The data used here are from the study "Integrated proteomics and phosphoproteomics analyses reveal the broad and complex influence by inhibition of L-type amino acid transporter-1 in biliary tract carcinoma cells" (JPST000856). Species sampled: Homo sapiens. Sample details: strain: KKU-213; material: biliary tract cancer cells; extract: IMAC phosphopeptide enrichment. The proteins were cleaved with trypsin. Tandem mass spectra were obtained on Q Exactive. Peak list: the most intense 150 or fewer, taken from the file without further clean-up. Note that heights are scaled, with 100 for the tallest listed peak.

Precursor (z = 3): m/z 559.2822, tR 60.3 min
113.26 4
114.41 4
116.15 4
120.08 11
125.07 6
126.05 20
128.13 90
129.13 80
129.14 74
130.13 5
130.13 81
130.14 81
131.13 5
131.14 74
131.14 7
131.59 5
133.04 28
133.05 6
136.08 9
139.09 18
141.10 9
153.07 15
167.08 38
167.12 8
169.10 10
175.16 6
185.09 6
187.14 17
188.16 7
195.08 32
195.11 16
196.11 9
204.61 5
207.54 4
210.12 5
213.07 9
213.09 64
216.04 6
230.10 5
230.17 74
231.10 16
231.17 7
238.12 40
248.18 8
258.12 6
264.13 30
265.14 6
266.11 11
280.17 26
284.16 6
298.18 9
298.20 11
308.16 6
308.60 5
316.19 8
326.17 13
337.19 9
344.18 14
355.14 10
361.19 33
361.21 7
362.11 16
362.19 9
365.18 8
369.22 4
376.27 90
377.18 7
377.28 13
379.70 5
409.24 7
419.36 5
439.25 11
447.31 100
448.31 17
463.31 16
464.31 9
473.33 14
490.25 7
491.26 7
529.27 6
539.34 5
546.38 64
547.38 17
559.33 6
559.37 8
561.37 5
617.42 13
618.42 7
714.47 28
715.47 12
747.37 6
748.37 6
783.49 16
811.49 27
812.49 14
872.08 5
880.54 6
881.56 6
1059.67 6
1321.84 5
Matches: {"[Acetyl]-STLC[Carbamidomethyl]PPPS[Phospho]PAVAK[TMT6plex]": "confident, 99%"}
Modified residues: acetylation on the N-terminus, carbamidomethylation on C4, phosphorylation on S8 and a TMT 6/10/11-plex tag on K13
Theoretical neutral mass: 1674.8255 Da
Intensity explained: 61%
Bonds covered: 7 of 12
From protein: Guanine nucleotide exchange factor C9orf72 (C9orf72, Q96LT7)
Position in protein: 2-14
Taxon: Homo sapiens
Precursor neutral mass: 1674.825 Da
Order not fixed by the main ion series: S1-T2, C4-S8
Marked peaks:
y2 447.31
y1 376.27
reporter ion 128.13
reporter ion 130.13
reporter ion 130.14
reporter ion 129.13
reporter ion 129.14
whole tag 230.17
reporter ion 131.14
y3 546.38
b2-H2O 213.09
Imm-C(cam) 133.04
y5 714.47
y2 isotope 448.31
y3 isotope 547.38
int PPS[Phospho] 362.11
y6-H3PO4 783.49
b2 231.10
b3 344.18
b3-H2O 326.17
y4 617.42
y1 isotope 377.28
y5 isotope 715.47
int C[Carbamidomethyl]PP 355.14
a3 316.19
whole tag isotope 231.17
reporter ion 131.14
y4 isotope 618.42
y7-H3PO4 880.54
reporter ion 130.13
reporter ion 131.13